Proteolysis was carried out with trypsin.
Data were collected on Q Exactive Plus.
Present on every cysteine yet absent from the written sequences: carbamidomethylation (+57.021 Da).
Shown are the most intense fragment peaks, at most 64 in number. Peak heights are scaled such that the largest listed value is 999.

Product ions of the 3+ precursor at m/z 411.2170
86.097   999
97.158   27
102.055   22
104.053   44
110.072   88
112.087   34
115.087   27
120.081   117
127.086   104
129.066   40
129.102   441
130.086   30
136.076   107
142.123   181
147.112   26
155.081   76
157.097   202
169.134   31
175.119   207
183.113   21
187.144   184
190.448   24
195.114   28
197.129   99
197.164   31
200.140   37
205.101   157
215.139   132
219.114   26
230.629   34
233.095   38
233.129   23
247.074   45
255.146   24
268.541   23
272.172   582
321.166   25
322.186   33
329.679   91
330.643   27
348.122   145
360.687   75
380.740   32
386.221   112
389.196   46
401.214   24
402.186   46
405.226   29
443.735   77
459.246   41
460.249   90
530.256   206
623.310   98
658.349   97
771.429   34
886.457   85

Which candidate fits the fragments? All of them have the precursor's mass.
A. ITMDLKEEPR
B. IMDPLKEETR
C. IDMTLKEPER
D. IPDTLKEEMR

Best fit: A
Ion types: b and y; matched: 11 for A, 1 for B, 7 for C and 1 for D.

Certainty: confident
Peak assignments:
imm. L/I: 86.097
imm. E: 102.055
imm. M: 104.053
imm. R-NH3: 112.087
y(1): 175.119
a(2): 187.144
b(2)-H2O: 197.129
internal TM-CO: 205.101
b(2): 215.139
internal TM: 233.095
internal MD: 247.074
y(2)-NH3: 255.146
y(2): 272.172
y(5)-NH3^2+: 321.166
y(5)^2+: 329.679
internal TMD: 348.122
y(6)^2+: 386.221
y(3): 401.214
y(7)^2+: 443.735
y(4): 530.256
y(5): 658.349
y(6): 771.429
y(7): 886.457